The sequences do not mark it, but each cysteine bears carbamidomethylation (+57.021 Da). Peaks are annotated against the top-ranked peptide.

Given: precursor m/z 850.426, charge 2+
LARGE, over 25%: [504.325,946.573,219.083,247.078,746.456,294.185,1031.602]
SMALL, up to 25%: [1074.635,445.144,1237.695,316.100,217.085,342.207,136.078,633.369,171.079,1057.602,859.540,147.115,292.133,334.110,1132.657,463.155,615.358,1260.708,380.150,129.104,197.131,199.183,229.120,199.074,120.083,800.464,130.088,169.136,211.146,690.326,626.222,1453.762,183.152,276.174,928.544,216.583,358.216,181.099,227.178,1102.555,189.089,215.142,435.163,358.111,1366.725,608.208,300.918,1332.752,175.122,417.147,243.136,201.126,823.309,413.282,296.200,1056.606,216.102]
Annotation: {"504.325": "y4", "946.573": "y8", "219.083": "a2", "247.078": "b2", "746.456": "y6", "294.185": "y2", "1074.635": "y9", "445.144": "b4-H2O", "1237.695": "y10", "316.100": "b3-H2O", "217.085": "int(SE)", "136.078": "imm. Y", "633.369": "y5", "1057.602": "y9-NH3", "859.540": "y7", "147.115": "y1", "292.133": "int(YQ)", "334.110": "b3", "463.155": "b4", "615.358": "y5-H2O", "380.150": "int(SEY)", "129.104": "y1-H2O", "199.074": "int(SE-H2O)", "120.083": "imm. F", "130.088": "y1-NH3", "211.146": "int(PI)", "626.222": "b5", "183.152": "int(PI-CO)", "276.174": "y2-H2O", "358.216": "int(PIF)", "189.089": "int(SE-CO)", "215.142": "int(LE-CO)", "435.163": "a4", "608.208": "b5-H2O", "243.136": "int(LE)", "201.126": "int(SI)", "823.309": "b7-H2O", "216.102": "int(QS)"}
Assignment: DMSEYQSILEPIFK
Posterior probability: 99%
Mods: none | Elemental formula: C77H118N16O25S | Theoretical neutral mass: 1698.8175 Da | Bonds covered: 11 of 13 | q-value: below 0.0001 | Neutral mass: 1698.837 Da | Order taken from the database: D1-M2, P11-I12
Likely also present: LLDVQTPELTIVFGR (2+, m/z 851.00): y1 175.122, b2 227.178, b3 342.207, y9 1031.602, y10 1132.657, y11 1260.708

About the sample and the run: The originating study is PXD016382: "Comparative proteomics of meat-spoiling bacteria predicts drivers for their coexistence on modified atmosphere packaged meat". The sample: material: bacterial cells; medium: meat simulation medium; time: exponential growth phase. Proteolysis was carried out with trypsin. Data were collected with HCD fragmentation on Q Exactive HF-X.